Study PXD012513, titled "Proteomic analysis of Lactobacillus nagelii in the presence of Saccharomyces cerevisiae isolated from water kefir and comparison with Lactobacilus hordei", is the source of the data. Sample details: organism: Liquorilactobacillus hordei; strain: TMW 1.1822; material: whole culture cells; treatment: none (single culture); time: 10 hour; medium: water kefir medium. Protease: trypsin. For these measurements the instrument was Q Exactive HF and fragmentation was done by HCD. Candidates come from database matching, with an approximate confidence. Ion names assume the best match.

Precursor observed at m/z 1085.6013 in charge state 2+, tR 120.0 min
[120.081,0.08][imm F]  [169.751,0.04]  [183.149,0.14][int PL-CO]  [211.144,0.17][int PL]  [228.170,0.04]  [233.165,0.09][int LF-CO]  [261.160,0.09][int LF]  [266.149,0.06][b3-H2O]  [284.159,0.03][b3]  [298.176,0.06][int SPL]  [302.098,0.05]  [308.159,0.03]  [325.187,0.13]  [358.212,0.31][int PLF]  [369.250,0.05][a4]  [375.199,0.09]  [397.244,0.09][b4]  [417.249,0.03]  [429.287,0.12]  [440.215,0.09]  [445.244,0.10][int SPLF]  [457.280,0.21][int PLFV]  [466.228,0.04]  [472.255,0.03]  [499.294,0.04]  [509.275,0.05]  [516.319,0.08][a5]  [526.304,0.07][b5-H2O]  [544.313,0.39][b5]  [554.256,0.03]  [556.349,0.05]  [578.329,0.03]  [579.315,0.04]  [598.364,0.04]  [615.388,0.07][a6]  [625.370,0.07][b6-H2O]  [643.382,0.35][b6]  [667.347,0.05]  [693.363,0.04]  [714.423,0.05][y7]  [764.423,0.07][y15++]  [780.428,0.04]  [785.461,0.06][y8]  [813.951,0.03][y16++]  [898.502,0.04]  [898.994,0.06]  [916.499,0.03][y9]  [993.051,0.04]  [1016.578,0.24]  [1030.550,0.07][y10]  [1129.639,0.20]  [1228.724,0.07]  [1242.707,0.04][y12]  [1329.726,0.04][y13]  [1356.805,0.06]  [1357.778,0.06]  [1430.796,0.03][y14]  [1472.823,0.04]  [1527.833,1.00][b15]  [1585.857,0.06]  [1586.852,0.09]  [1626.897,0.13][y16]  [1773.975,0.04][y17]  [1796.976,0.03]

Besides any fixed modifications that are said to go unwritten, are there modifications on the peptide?
No, there is none to report.

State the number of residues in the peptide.
The peptide has 21 residues.

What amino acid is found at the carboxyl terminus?
Arginine [R].

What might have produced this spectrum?
VSPLFVPTSIVNMAAGNIALR
P(correct): 0.99
Not ruled out: n/a